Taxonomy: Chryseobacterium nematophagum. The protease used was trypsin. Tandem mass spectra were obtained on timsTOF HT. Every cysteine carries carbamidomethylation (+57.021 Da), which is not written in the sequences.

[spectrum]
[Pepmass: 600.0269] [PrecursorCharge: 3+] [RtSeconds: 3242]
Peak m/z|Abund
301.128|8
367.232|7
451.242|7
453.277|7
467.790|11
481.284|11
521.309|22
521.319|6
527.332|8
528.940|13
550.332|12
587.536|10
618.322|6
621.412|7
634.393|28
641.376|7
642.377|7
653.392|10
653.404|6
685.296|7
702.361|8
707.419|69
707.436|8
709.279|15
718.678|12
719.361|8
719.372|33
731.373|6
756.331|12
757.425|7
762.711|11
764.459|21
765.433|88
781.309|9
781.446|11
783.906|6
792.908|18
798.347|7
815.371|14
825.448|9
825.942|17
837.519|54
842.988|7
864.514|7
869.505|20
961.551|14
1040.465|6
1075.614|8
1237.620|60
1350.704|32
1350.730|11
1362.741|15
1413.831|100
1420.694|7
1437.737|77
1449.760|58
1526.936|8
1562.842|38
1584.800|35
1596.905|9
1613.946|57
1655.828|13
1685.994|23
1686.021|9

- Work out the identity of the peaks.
  521.309 (y5), 634.393 (y6), 765.433 (y7), 961.551 (y9), 481.284 (y9++), 1413.831 (y13), 707.419 (y13++), 1613.946 (y15), 842.988 (y16++), 837.519 (b8), 467.790 (b9++), 367.232 (b4-H2O), 550.332 (int(PLKNP))

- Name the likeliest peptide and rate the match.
  LASLPLKNPVMIGFGIK
Confidence: confident
Close rivals: n/a

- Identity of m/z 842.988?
  The peak at m/z 842.988 is y16++: the last 16 residues (ASLPLKNPVMIGFGIK), charge 2+.

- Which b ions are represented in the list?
  b8 and b9.

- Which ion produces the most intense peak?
  The peak at m/z 1413.831 is y13: the last 13 residues (PLKNPVMIGFGIK), charge 1+.